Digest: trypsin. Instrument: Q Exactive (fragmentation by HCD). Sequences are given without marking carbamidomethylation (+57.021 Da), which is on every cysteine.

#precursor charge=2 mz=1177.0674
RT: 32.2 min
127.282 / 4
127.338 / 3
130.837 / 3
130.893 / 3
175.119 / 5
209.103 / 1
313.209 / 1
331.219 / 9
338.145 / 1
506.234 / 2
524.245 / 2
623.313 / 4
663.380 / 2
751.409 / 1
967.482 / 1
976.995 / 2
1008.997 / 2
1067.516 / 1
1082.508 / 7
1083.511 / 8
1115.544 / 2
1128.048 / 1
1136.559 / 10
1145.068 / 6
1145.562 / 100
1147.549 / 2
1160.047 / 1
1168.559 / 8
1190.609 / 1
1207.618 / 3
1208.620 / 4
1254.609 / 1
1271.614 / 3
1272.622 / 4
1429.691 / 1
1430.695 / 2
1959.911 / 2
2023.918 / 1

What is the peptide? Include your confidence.
AHESVVKSEDFSLPAYM(ox)DRR (0.99)

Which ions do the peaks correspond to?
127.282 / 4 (unassigned)
127.338 / 3 (unassigned)
130.837 / 3 (unassigned)
130.893 / 3 (unassigned)
175.119 / 5 (y1)
209.103 / 1 (b2)
313.209 / 1 (y2-H2O)
331.219 / 9 (y2)
338.145 / 1 (b3)
506.234 / 2 (b5-H2O)
524.245 / 2 (b5)
623.313 / 4 (b6)
663.380 / 2 (unassigned)
751.409 / 1 (b7)
967.482 / 1 (b9)
976.995 / 2 (unassigned)
1008.997 / 2 (unassigned)
1067.516 / 1 (unassigned)
1082.508 / 7 (b10)
1083.511 / 8 (b10 iso1)
1115.544 / 2 (unassigned)
1128.048 / 1 (unassigned)
1136.559 / 10 (unassigned)
1145.068 / 6 (parent-CH4SO++)
1145.562 / 100 (unassigned)
1147.549 / 2 (unassigned)
1160.047 / 1 (unassigned)
1168.559 / 8 (parent-NH3++)
1190.609 / 1 (unassigned)
1207.618 / 3 (y10-CH4SO)
1208.620 / 4 (y10-CH4SO iso1)
1254.609 / 1 (unassigned)
1271.614 / 3 (y10)
1272.622 / 4 (y10 iso1)
1429.691 / 1 (b13)
1430.695 / 2 (unassigned)
1959.911 / 2 (unassigned)
2023.918 / 1 (unassigned)

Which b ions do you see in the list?
b2, b3, b5, b6, b7, b9, b10 and b13.

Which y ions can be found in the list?
y1, y2 and y10.

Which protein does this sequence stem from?
Cytochrome c oxidase subunit 4 isoform 1, mitochondrial (COX4I1, P13073), residues 23 to 42.

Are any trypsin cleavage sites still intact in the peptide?
2, C-terminal to K7 and R19.